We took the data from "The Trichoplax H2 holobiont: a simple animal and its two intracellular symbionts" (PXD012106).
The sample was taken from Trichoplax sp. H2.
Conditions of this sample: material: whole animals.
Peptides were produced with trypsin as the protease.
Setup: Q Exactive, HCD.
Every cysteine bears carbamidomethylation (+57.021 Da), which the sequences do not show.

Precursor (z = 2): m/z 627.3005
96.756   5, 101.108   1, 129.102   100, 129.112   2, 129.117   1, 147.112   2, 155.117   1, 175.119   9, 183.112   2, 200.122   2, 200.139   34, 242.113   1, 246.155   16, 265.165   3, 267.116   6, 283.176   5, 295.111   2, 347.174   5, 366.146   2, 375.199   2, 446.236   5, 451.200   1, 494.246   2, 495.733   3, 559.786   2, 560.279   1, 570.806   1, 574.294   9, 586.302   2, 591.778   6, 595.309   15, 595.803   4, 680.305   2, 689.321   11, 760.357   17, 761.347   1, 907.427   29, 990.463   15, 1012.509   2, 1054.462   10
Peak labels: {"y1 +R": 175.119, "y2 +A": 246.155, "y3 +E": 375.199, "y4 +A": 446.236, "y5 +Q": 574.294, "y6 +D": 689.321, "y7 +A": 760.357, "y8 +F": 907.427, "y9 +M[+15.9949]": 1054.462, "y10²⁺ +K": 591.778, "b2 +AK": 200.139, "b3 +M[+15.9949]": 347.174, "b4 +F": 494.246, "b6 +AD": 680.305, "y9-CH4SO": 990.463, "y10-CH4SO²⁺": 559.786, "b2-NH3": 183.112, "b3-CH4SO": 283.176, "internal M[+15.9949]F-CO": 267.116, "internal M[+15.9949]F": 295.111, "internal M[+15.9949]FA": 366.146, "K immonium": 101.108, "R immonium": 129.112}
Peptide: AKM[+15.9949]FADQAEAR
Estimated confidence: 99%
PTMs: oxidation on M3
Elemental formula: C52H84N16O18S
Explained intensity: 57%
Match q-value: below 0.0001
From protein: Ribosomal protein L19 (TRIADDRAFT_64417, B3SDH9)
Residues: 152-162
Measured neutral mass: 1252.586 Da